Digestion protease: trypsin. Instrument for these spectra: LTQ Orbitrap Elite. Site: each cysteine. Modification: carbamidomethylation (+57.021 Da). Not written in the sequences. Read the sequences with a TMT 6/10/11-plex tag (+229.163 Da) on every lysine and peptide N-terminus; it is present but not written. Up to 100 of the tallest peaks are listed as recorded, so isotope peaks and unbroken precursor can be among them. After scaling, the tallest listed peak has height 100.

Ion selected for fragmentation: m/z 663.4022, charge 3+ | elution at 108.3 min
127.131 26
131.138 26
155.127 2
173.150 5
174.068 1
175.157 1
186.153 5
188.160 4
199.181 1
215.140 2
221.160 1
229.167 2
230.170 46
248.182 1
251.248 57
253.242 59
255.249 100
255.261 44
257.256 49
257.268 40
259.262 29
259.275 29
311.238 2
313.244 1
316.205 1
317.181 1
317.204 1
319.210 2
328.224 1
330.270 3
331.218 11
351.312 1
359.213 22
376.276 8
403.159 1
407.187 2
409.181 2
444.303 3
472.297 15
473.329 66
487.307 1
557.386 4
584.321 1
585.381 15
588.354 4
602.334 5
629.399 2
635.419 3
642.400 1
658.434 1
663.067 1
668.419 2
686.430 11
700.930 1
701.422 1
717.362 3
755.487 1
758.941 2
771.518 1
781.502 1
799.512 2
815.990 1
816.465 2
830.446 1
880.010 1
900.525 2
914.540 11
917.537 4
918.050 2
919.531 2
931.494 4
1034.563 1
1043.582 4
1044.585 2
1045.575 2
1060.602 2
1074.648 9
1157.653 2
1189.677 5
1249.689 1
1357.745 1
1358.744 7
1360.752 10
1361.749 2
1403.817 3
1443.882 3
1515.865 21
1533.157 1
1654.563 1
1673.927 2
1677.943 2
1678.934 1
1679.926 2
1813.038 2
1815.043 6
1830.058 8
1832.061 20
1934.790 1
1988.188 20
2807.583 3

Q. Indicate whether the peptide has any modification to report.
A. No.

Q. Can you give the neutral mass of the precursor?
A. In daltons, 1987.185, from (m/z − 1.00728) × 3.

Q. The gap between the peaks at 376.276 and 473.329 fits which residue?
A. The gap amounts to 97.053; the matching residue is proline (P) at residue mass 97.053.

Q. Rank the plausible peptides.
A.
1. ELLTLDEKDPK, 99%

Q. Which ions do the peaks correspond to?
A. 473.329 = y2+ | 230.170 = intact tag | 127.131 = reporter | 131.138 = reporter | 359.213 = b1+ | 1515.865 = b9+ | 1988.188 = p+ | 472.297 = b2+ | 585.381 = b3+ | 331.218 = a1+ | 914.540 = b6+ | 686.430 = b4+ | 1074.648 = y5+ | 376.276 = y1+ | 602.334 = internal DEK | 1189.677 = y6+ | 588.354 = y3+ | 1043.582 = b7+ | 557.386 = a3+ | 717.362 = internal DEKD | 444.303 = a2+ | 1403.817 = y8+ | 1044.585 = b7+ 13C | 668.419 = b4-H2O+ | 799.512 = b5+ | 658.434 = a4+ | 584.321 = internal DEK-H2O | 328.224 = internal LLT | 771.518 = a5+ | 700.930 = b8++ | 781.502 = b5-H2O+